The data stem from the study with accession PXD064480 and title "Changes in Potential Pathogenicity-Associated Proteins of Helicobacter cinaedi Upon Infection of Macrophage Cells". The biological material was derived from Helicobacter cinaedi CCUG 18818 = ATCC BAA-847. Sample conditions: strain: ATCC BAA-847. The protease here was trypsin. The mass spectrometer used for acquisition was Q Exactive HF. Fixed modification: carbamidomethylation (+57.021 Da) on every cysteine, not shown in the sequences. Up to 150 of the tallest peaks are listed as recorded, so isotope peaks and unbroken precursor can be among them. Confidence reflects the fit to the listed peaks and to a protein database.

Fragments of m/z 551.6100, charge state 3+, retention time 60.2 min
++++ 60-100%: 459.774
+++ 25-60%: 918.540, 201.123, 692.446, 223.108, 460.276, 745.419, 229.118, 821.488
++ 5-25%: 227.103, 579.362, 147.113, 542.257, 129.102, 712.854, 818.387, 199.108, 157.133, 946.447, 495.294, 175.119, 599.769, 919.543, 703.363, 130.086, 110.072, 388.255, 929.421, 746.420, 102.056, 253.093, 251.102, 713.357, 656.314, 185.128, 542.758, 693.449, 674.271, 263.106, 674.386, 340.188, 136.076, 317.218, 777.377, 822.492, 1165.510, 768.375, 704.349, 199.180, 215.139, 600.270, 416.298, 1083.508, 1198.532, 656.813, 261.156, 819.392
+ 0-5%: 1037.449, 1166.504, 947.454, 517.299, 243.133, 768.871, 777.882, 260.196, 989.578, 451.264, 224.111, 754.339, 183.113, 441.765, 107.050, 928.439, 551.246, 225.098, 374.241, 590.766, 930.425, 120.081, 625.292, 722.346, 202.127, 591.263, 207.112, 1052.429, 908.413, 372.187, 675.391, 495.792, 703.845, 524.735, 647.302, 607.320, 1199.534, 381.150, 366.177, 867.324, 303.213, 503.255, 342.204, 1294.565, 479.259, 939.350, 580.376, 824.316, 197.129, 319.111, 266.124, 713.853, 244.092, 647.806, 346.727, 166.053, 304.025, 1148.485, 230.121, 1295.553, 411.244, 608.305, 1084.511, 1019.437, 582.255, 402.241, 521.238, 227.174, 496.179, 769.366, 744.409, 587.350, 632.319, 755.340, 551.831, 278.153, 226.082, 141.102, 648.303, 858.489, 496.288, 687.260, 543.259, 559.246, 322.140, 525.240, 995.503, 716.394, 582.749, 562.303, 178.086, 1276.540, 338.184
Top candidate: VELLDHQDGEEAGIK
Chance of being right: 99%
Runners-up: none
Mods: none
Elemental formula: C70H113N19O27
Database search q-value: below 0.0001
Order not fixed by the main ion series: G9-E10
Explained peaks: 147.113 (y1) | 260.196 (y2) | 317.218 (y3) | 388.255 (y4) | 517.299 (y5) | 703.363 (y7) | 818.387 (y8) | 946.447 (y9) | 1083.508 (y10) | 542.257 (y10++) | 1198.532 (y11) | 599.769 (y11++) | 656.314 (y12++) | 712.854 (y13++) | 777.377 (y14++) | 229.118 (b2) | 342.204 (b3) | 129.102 (y1-H2O) | 130.086 (y1-NH3) | 928.439 (y9-H2O) | 929.421 (y9-NH3) | 590.766 (y11-H2O++) | 647.302 (y12-H2O++) | 703.845 (y13-H2O++) | 768.375 (y14-H2O++) | 201.123 (a2) | 366.177 (int LDH) | 381.150 (int DHQ) | 479.259 (int LLDH) | 496.179 (int DHQD) | 102.056 (imm E) | 110.072 (imm H) | 202.127 (a2 iso1) | 230.121 (b2 iso1) | 542.758 (y10++ iso1) | 543.259 (y10++ iso2) | 591.263 (y11-H2O++ iso1) | 600.270 (y11++ iso1) | 647.806 (y12-H2O++ iso1) | 648.303 (y12-H2O++ iso2) | 656.813 (y12++ iso1) | 713.357 (y13++ iso1) | 713.853 (y13++ iso2) | 768.871 (y14-H2O++ iso1) | 769.366 (y14-H2O++ iso2) | 777.882 (y14++ iso1) | 819.392 (y8 iso1) | 930.425 (y9-NH3 iso1) | 947.454 (y9 iso1) | 1084.511 (y10 iso1) | 1199.534 (y11 iso1)